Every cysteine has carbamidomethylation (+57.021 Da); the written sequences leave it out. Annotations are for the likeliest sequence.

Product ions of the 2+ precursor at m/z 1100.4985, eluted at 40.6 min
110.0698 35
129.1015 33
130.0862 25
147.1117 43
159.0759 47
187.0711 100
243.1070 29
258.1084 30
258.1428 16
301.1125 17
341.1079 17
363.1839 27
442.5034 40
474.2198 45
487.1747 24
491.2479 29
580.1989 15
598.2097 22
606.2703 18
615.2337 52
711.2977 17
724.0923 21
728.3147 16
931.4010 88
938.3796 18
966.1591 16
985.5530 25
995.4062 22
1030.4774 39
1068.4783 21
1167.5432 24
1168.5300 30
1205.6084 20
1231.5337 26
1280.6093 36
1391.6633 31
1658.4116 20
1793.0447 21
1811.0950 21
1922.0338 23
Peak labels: y1 +K (147.1117); y3 +SE (363.1839); y4 +Q (491.2479); y5 +D (606.2703); y8 +ANM[+15.9949] (938.3796); y9 +G (995.4062); y11 +HV (1231.5337); b2 +DA (187.0711); b3 +A (258.1084); b5 +DN (487.1747); b6 +Q (615.2337); b7 +L (728.3147); b11 (1205.6084); y1-H2O (129.1015); y1-NH3 (130.0862); y2-H2O (258.1428); y4-NH3 (474.2198); y9-CH4SO (931.4010); y10-CH4SO (1030.4774); y12-CH4SO (1280.6093); b6-NH3 (598.2097); b7-NH3 (711.2977); a2 (159.0759); int. NQ (243.1070); int. ADN (301.1125); imm H (110.0698)
Call: DAADNQLQLHVGANM[+15.9949]DQSEK
Conf.: near certain
Other possibilities: none
Modified residues: oxidation on M15 | Elemental formula: C88H142N28O36S | Theoretical neutral mass: 2198.9862 Da | Error: -1.7 ppm | Share of listed intensity explained: 73% | Backbone bonds with an ion: 12 of 19 | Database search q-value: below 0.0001 | Source protein: Flagellin (HMPREF9195_00385, A0AA87NND2) | Precursor neutral mass: 2198.982 Da

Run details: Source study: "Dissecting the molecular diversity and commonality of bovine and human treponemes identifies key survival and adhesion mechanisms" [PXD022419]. Sample conditions: material: cell pellet. Digestion protease: trypsin. Tandem mass spectra were obtained on Q Exactive.